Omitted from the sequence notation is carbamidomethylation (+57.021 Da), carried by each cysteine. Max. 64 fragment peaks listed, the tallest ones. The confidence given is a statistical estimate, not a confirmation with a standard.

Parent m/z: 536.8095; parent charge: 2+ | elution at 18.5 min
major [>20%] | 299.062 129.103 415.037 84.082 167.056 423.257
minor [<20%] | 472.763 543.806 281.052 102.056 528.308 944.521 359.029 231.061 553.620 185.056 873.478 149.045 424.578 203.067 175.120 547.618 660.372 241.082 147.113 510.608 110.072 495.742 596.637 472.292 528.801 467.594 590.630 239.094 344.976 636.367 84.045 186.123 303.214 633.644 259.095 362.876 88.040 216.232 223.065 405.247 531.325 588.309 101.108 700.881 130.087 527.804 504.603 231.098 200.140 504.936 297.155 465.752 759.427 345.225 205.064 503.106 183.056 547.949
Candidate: KANVEIDRK, probability 0.90
Error: +0.7 ppm | Matched intensity: 29% | Bond coverage: 7 of 8 | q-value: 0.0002 | Observed mass: 1071.604 Da
Marked peaks: 84.045 immonium E-H2O, 84.082 immonium K-NH3, 88.040 immonium D, 101.108 a1, 102.056 immonium E, 129.103 y1-H2O, 130.087 y1-NH3, 147.113 y1, 200.140 b2, 297.155 b3-NH3, 303.214 y2, 472.763 y8^2, 527.804 p-H2O^2, 531.325 y4, 660.372 y5, 759.427 y6, 873.478 y7, 944.521 y8

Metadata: Cleaved with trypsin. Tandem mass spectra were obtained on Q Exactive HF-X by means of HCD fragmentation.